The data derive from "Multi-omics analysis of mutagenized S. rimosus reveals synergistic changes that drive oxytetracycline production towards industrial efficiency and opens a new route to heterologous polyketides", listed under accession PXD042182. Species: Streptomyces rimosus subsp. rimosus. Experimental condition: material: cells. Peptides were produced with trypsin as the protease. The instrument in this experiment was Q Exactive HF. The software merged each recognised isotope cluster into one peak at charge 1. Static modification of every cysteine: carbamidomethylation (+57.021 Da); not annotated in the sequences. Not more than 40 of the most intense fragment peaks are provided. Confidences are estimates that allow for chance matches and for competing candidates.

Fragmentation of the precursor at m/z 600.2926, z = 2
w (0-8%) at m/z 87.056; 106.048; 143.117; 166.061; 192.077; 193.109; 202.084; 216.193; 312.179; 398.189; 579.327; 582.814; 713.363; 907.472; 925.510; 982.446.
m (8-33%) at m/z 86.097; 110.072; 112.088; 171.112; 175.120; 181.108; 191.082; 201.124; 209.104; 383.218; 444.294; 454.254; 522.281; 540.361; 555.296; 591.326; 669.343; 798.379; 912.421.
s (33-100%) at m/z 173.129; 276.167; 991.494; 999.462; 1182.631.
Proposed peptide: SISNENTAAHR (high, 99%)
Mods: none
Theoretical neutral mass: 1198.5691 Da
Precursor mass error: +1.3 ppm
Bond coverage: 9 of 10
Protein match: Uncharacterized protein (SRIMR7_12680, A0ABY3YYD3)
Order not shown by the fragments: S1-I2
Peak labels: 86.097 is L/I immonium, 87.056 is N immonium, 110.072 is H immonium, 112.088 is R-NH3 immonium, 173.129 is a2, 175.120 is y1, 181.108 is internal-AH-CO, 201.124 is b2, 202.084 is internal-SN, 209.104 is internal-AH, 312.179 is y2, 383.218 is y3, 454.254 is y4, 555.296 is y5, 669.343 is y6, 798.379 is y7, 912.421 is y8, 982.446 is y9-NH3, 999.462 is y9